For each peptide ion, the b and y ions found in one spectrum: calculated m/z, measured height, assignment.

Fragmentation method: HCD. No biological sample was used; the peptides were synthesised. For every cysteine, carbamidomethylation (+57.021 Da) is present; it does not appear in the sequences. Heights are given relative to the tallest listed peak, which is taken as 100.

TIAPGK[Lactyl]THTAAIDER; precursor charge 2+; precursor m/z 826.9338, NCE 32
175.119: 16% "y1"
215.139: 37% "b2"
286.176: 7% "b3"
304.162: 75% "y2"
419.188: 7% "y3"
440.250: 1% "b5"
532.273: 1% "y4"
561.301: 1% "b11²⁺"
603.310: 7% "y5"
607.312: 2% "y10²⁺"
635.823: 5% "y11²⁺"
640.366: 5% "b6"
674.347: 6% "y6"
684.349: 100% "y12²⁺"
719.868: 21% "y13²⁺"
741.414: 1% "b7"
775.394: 9% "y7"
912.453: 21% "y8"
1013.501: 16% "y9"
1050.558: 1% "b10"
1121.595: 2% "b11"
1213.617: 4% "y10"
1270.639: 3% "y11"
1349.706: 3% "b13"
1367.691: 34% "y12"
1438.729: 8% "y13"

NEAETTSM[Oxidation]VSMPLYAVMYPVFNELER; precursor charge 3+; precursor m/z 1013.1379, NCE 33
175.119: 41% "y1"
244.093: 15% "b2"
315.130: 7% "b3"
417.246: 8% "y3"
444.173: 6% "b4"
502.264: 5% "y8²⁺"
545.220: 8% "b5"
660.331: 8% "y5"
807.400: 12% "y6"
979.404: 8% "b9"
986.489: 7% "y16²⁺"
1003.521: 100% "y8"
1166.584: 40% "y9"
1197.476: 8% "b11"
1297.621: 34% "y22²⁺"
1297.625: 34% "y10"
1396.693: 11% "y11"

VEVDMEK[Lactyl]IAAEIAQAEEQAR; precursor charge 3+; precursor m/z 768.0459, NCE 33
175.119: 21% "y1"
229.118: 40% "b2"
246.156: 9% "y2"
328.187: 7% "b3"
374.215: 17% "y3"
416.201: 5% "y7²⁺"
443.214: 5% "b4"
452.210: 12% "b7²⁺"
503.257: 28% "y4"
508.752: 8% "b8²⁺"
544.271: 14% "b9²⁺"
574.254: 4% "b5"
579.789: 3% "b10²⁺"
632.300: 49% "y5"
703.337: 74% "y6"
831.396: 76% "y7"
902.433: 100% "y8"
903.413: 50% "b7"
930.462: 5% "y16²⁺"
1015.517: 37% "y9"
1016.497: 27% "b8"
1087.534: 14% "b9"
1144.559: 17% "y10"
1158.571: 9% "b10"
1215.596: 22% "y11"
1286.634: 24% "y12"
1287.614: 19% "b11"
1399.718: 4% "y13"

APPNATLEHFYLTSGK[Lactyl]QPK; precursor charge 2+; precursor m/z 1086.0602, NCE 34
147.113: 25% "y1"
169.097: 29% "b2"
244.166: 100% "y2"
380.193: 56% "b4"
572.340: 9% "y4"
629.362: 14% "y5"
665.362: 11% "b7"
716.394: 20% "y6"
794.404: 12% "b8"
817.441: 24% "y7"
930.525: 16% "y8"
931.463: 14% "b9"
1002.015: 13% "y17²⁺"
1050.542: 31% "y18²⁺"
1078.532: 10% "b10"
1093.589: 25% "y9"
1240.657: 21% "y10"
1354.679: 11% "b12"
1377.716: 30% "y11"
1506.759: 18% "y12"

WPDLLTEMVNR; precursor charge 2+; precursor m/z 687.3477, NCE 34
175.119: 100% "y1"
289.162: 13% "y2"
399.166: 19% "b3"
519.271: 18% "y4"
594.308: 18% "y10²⁺"
648.313: 31% "y5"
749.361: 72% "y6"
862.445: 56% "y7"
975.529: 26% "y8"
1090.556: 38% "y9"
1187.609: 37% "y10"

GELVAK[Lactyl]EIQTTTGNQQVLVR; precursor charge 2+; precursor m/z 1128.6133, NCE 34
175.119: 35% "y1"
187.071: 24% "b2"
274.187: 15% "y2"
300.155: 65% "b3"
387.271: 35% "y3"
399.224: 20% "b4"
470.261: 16% "b5"
486.340: 13% "y4"
571.309: 11% "b10²⁺"
614.398: 13% "y5"
670.377: 15% "b6"
742.457: 13% "y6"
799.420: 17% "b7"
856.500: 10% "y7"
912.504: 5% "b8"
913.521: 39% "y8"
1014.569: 50% "y9"
1115.617: 57% "y10"
1216.664: 90% "y11"
1344.723: 100% "y12"
1457.807: 61% "y13"
1586.850: 54% "y14"
1786.966: 17% "y15"
1858.003: 17% "y16"
1957.071: 3% "y17"

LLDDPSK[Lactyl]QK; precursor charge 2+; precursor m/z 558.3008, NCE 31
147.113: 14% "y1"
227.175: 28% "b2"
275.171: 4% "y2"
281.663: 1% "y4²⁺"
330.190: 3% "y5²⁺"
342.202: 12% "b3"
387.703: 1% "y6²⁺"
445.217: 1% "y7²⁺"
457.229: 5% "b4"
475.287: 11% "y3"
562.320: 6% "y4"
659.372: 100% "y5"
774.399: 14% "y6"
841.430: 1% "b7"
889.426: 76% "y7"
969.489: 1% "b8"
1002.510: 19% "y8"

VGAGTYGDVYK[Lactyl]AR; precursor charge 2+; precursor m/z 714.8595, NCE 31
157.097: 57% "b2"
175.119: 56% "y1"
228.134: 17% "b3"
246.156: 19% "y2"
285.156: 17% "b4"
386.203: 8% "b5"
440.730: 1% "y7²⁺"
446.272: 18% "y3"
522.261: 5% "y8²⁺"
572.785: 2% "y9²⁺"
592.285: 13% "b11²⁺"
606.288: 3% "b7"
609.336: 48% "y4"
627.804: 3% "b12²⁺"
636.815: 1% "y11²⁺"
665.325: 6% "y12²⁺"
708.404: 32% "y5"
721.315: 2% "b8"
823.431: 26% "y6"
880.452: 100% "y7"
983.447: 1% "b10"
1043.516: 71% "y8"
1144.563: 14% "y9"
1183.563: 5% "b11"
1201.585: 21% "y10"
1272.622: 4% "y11"
1329.643: 12% "y12"

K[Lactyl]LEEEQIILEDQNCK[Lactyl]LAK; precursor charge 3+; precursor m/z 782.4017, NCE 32
147.113: 50% "y1"
218.150: 59% "y2"
314.207: 23% "b2"
331.234: 32% "y3"
351.171: 5% "b5²⁺"
415.201: 15% "b6²⁺"
443.250: 24% "b3"
467.245: 1% "y7²⁺"
471.743: 15% "b7²⁺"
524.758: 2% "y8²⁺"
528.285: 10% "b8²⁺"
531.350: 19% "y4"
572.293: 21% "b4"
584.827: 2% "b9²⁺"
649.348: 1% "b10²⁺"
701.335: 28% "b5"
827.912: 1% "b13²⁺"
829.394: 100% "b6"
907.927: 1% "b14²⁺"
933.482: 1% "y7"
942.478: 83% "b7"
951.977: 1% "y15²⁺"
1055.562: 24% "b8"
1100.046: 1% "b17²⁺"
1168.646: 2% "b9"
1177.552: 1% "y9"
1297.689: 1% "b10"
1654.817: 1% "b13"

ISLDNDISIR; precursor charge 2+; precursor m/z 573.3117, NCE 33
175.119: 31% "y1"
201.123: 7% "b2"
288.203: 16% "y2"
302.177: 3% "y5²⁺"
314.207: 2% "b3"
375.235: 27% "y3"
429.234: 2% "b4"
543.277: 2% "b5"
603.346: 100% "y5"